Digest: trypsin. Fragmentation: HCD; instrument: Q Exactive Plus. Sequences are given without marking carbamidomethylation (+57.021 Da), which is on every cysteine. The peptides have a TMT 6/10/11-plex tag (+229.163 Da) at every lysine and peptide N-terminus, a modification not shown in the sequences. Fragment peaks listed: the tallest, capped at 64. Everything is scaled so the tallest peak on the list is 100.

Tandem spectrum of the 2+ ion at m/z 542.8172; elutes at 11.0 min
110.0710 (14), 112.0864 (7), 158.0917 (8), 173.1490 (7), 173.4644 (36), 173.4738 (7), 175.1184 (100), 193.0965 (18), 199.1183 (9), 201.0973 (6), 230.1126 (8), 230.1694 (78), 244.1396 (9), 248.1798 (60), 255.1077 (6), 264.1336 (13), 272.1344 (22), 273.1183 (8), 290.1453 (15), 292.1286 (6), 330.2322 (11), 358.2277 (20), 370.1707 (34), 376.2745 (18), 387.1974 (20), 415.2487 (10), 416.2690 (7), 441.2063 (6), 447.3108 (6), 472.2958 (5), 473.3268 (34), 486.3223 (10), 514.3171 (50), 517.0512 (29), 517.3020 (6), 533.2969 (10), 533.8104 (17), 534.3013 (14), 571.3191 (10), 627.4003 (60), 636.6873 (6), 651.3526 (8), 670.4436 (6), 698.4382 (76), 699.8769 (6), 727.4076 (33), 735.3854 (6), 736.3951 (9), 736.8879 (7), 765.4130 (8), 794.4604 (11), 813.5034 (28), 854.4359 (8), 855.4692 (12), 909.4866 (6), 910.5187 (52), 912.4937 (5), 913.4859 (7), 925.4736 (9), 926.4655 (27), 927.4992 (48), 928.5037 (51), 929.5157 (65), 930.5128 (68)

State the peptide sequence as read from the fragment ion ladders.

Precursor m/z 542.8172, charge 2+, neutral mass 1083.620 Da.

Reading from the C-terminal end, the y series starts at water plus a proton (19.018):
y1 175.1184: +156.1006 = R
y2 290.1453: +115.0269 = perhaps D
y3 387.1974: +97.0521 = P
y5 571.3191: +184.1217 = possibly A + L/I
y 727.4076: +156.0885 = possibly R, or G + V
Beyond the last y ion, up to the whole peptide (MH+): 357.22 = Q with the terminal +229.16

b ladder from the N-terminus, baseline proton = 1.007:
b1 358.2277: +357.2204 = Q with the terminal +229.16
b2 415.2487: +57.0210 = G
b3 514.3171: +99.0684 = V
b4 627.4003: +113.0832 = L/I
b5 698.4382: +71.0379 = A
b7 910.5187: +212.0805 = possibly D + P
From the last b ion up to MH+ less water: 156.10 = R

These steps get as far as QGVLAP[gap 115.0269]R, leaving the gaps open. Mass does not tell L from I, so L stands for either.

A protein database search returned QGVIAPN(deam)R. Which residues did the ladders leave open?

The gap of 115.0269 is N(deam), calculated 115.027.
Calculated mass 1083.624 Da; observed 1083.620 Da.

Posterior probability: 99%
What each peak is: imm(R-NH3) at 112.0864 | y1-NH3 at 158.0917 | y1 at 175.1184 | tag ion at 230.1694 | y2-H2O at 272.1344 | y2-NH3 at 273.1183 | y2 at 290.1453 | a1 at 330.2322 | b1 at 358.2277 | y3-NH3 at 370.1707 | y3 at 387.1974 | b2 at 415.2487 | y4-NH3 at 441.2063 | a3 at 486.3223 | b3 at 514.3171 | precursor-H2O²⁺ at 533.8104 | precursor-NH3²⁺ at 534.3013 | y5 at 571.3191 | b4 at 627.4003 | a5 at 670.4436 | b5 at 698.4382 | y7 at 727.4076 | b7 at 910.5187